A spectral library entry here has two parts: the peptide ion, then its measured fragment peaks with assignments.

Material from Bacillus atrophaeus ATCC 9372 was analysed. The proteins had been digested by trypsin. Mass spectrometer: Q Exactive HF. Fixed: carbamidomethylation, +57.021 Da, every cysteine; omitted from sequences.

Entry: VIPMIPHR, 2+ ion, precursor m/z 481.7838
69.070 38
70.066 538 immonium P
72.081 999 immonium V
84.045 87
84.081 321
86.097 923 immonium L/I
87.055 42
88.040 41
94.245 33
101.071 62
104.053 54 immonium M
110.071 75 immonium H
112.087 45 immonium R-NH3
113.767 31
116.397 37
120.081 107
129.102 271
130.086 95
136.075 124
147.112 115
153.102 169
175.119 304 y1
185.165 795 a2
187.108 32
197.128 40
200.139 50
201.105 361 PM-CO internal
213.159 136 b2
229.100 761 PM internal
322.187 173
328.641 66
342.184 155 IPM internal
375.707 623 y6(2+)
392.206 73 y3-NH3
409.175 48
409.229 851 y3
424.712 78
437.207 44
451.856 37
522.314 507 y4
533.241 88
601.238 44
609.745 88
610.241 100
618.749 109
620.319 63
626.208 61
653.353 230 y5
750.406 686 y6
752.395 63
808.730 36
Posterior probability: 99%